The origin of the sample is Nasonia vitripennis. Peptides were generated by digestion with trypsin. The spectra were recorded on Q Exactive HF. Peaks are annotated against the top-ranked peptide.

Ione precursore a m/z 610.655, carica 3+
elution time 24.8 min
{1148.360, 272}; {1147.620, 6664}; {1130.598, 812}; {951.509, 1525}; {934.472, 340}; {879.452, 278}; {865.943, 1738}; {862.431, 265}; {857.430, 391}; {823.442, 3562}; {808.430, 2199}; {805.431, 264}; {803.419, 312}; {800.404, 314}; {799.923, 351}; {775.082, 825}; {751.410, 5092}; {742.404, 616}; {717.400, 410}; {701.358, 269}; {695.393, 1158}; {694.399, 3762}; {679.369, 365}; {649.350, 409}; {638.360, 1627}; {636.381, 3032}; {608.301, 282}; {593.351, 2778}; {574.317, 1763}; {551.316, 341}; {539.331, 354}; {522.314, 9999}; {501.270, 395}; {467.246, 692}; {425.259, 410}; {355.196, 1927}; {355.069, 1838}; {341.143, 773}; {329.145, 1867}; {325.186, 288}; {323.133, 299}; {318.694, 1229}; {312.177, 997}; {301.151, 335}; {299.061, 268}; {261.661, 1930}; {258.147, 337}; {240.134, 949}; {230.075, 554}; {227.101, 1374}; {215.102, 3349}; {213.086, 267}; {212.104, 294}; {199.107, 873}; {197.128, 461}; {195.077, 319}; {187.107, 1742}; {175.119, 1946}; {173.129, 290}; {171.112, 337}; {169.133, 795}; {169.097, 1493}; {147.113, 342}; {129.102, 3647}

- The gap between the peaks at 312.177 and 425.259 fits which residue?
  A difference of 113.082 is observed; it matches leucine or isoleucine (L/I), residue mass 113.084.

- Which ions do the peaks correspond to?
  {"y1 +R": 175.119, "y2 +H": 312.177, "y3 +I": 425.259, "y4 +P": 522.314, "y4 2+": 261.661, "y5 +A": 593.351, "y6 +T": 694.399, "y7 +E": 823.442, "y8 +Q": 951.509, "y10 +PV": 1147.620, "y10 2+": 574.317, "y11 2+ +K": 638.360, "y13 2+ +PE": 751.410, "y14 2+ +N": 808.430, "y15 2+ +D": 865.943, "b2 +VD": 215.102, "b3 +N": 329.145, "b8": 879.452, "y7-H2O": 805.431, "y8-NH3": 934.472, "y8-H2O 2+": 467.246, "y10-NH3": 1130.598, "y13-H2O 2+": 742.404, "y14-NH3 2+": 799.923, "y15-NH3 2+": 857.430, "b8-NH3": 862.431, "a2": 187.107, "a3": 301.151, "internal AP": 169.097, "internal PV-CO": 169.133, "internal PV": 197.128, "internal PE-CO": 199.107, "internal NP": 212.104, "internal PE": 227.101, "internal DN": 230.075, "internal EK-H2O": 240.134, "internal EK": 258.147, "internal NPE-H2O": 323.133, "internal PVQ": 325.186, "internal NPE": 341.143, "internal PEK": 355.196, "internal PEKPV": 551.316}

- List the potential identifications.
  VDNPEKPVQETAPIHR [confident, 99%]

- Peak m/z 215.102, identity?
  m/z 215.102 is assigned as b2, that is, the first 2 residues (VD), charge 1+.

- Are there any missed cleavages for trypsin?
  No, none.

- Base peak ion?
  The peak at m/z 522.314 comes from y4, that is, the last 4 residues (PIHR), charge 1+.

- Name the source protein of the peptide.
  Small ribosomal subunit protein uS10 (A0A7M7GI88), residues 6 to 21.